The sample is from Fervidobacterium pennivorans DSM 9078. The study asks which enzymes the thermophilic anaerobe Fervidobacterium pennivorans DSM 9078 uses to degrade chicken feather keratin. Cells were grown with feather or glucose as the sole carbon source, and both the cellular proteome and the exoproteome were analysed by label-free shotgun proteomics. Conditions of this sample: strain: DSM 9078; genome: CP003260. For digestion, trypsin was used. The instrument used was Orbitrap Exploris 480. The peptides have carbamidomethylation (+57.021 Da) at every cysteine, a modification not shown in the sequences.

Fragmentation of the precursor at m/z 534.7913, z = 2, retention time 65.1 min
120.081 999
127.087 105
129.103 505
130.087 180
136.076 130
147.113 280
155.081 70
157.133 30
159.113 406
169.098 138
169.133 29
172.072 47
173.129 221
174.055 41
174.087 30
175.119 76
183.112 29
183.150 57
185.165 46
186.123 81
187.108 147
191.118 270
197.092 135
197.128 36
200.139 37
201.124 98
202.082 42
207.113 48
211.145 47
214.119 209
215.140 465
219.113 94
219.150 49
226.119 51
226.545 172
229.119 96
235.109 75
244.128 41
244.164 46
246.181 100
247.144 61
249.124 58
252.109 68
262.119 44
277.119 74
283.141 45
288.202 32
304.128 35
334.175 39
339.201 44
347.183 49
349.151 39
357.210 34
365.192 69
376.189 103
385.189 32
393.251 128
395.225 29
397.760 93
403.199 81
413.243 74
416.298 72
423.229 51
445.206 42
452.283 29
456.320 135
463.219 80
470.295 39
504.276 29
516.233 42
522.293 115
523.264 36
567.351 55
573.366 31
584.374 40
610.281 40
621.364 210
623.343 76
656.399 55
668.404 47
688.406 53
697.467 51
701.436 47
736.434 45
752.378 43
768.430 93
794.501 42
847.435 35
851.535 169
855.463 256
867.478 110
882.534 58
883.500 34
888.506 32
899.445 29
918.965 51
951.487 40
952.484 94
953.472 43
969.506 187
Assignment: VNSFVEFVK 99%
PTMs: none
Molecular formula: C51H77N11O14
Intensity explained: 40%
Cleavages seen: 8 of 8
Precursor neutral mass: 1067.568 Da
Order not fixed by the main ion series: none
Matched peaks:
| m/z | ion |
|---|---|
| 147.11 | y1+ |
| 246.18 | y2+ |
| 393.25 | y3+ |
| 522.29 | y4+ |
| 621.36 | y5+ |
| 768.43 | y6+ |
| 855.46 | y7+ |
| 969.51 | y8+ |
| 214.12 | b2+ |
| 129.10 | y1-H2O+ |
| 130.09 | y1-NH3+ |
| 951.49 | y8-H2O+ |
| 952.48 | y8-NH3+ |
| 197.09 | b2-NH3+ |
| 283.14 | b3-H2O+ |
| 186.12 | a2+ |
| 334.18 | int. SFV |
| 349.15 | int. NSF |
| 376.19 | int. FVE |
| 463.22 | int. SFVE |
| 120.08 | imm F |
Likely co-fragmented peptide: AFGPIQPLVK (2+), giving b2+ 219.11, y4+ 456.32, y5+ 584.37, y6+ 697.47, y8+ 851.54